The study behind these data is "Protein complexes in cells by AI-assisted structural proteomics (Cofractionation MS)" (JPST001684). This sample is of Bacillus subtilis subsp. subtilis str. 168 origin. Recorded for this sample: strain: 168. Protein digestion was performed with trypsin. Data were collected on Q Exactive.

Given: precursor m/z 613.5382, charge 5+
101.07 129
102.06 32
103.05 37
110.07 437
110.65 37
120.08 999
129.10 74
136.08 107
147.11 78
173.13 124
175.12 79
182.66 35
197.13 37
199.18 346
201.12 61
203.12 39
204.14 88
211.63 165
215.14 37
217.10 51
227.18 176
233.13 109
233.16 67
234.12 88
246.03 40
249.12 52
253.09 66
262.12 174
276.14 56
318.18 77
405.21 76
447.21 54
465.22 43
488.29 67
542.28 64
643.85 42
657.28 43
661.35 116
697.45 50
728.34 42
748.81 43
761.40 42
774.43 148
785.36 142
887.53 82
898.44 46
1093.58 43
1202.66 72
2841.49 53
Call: ILFNFQQLLSQHKEELAHLITIENGK, probability 90%
Theoretical neutral mass: 3062.6553 Da; Precursor mass error: -0.2 ppm; Share of listed intensity explained: 67%; Cleavages seen: 9 of 25; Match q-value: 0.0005; Source protein: Malonate-semialdehyde dehydrogenase (iolA, P42412); Position in protein: 71-96; Measured neutral mass: 3062.655 Da
Peak annotations:
101.07 129 imm(Q)
102.06 32 imm(E)
103.05 37 ?
110.07 437 imm(H)
110.65 37 ?
120.08 999 imm(F)
129.10 74 y1-H2O
136.08 107 ?
147.11 78 y1
173.13 124 LS-CO internal
175.12 79 ?
182.66 35 ?
197.13 37 IT-H2O internal
199.18 346 a2
201.12 61 LS internal
203.12 39 ?
204.14 88 y2
211.63 165 ?
215.14 37 IT internal
217.10 51 ?
227.18 176 b2
233.13 109 ?
233.16 67 ?
234.12 88 FN-CO internal
246.03 40 ?
249.12 52 ?
253.09 66 ?
262.12 174 FN internal
276.14 56 FQ internal
318.18 77 y3
405.21 76 ?
447.21 54 y4
465.22 43 ?
488.29 67 b4
542.28 64 ?
643.85 42 ?
657.28 43 ?
661.35 116 y6
697.45 50 ?
728.34 42 ?
748.81 43 ?
761.40 42 ?
774.43 148 y7
785.36 142 ?
887.53 82 y8
898.44 46 ?
1093.58 43 ?
1202.66 72 ?
2841.49 53 ?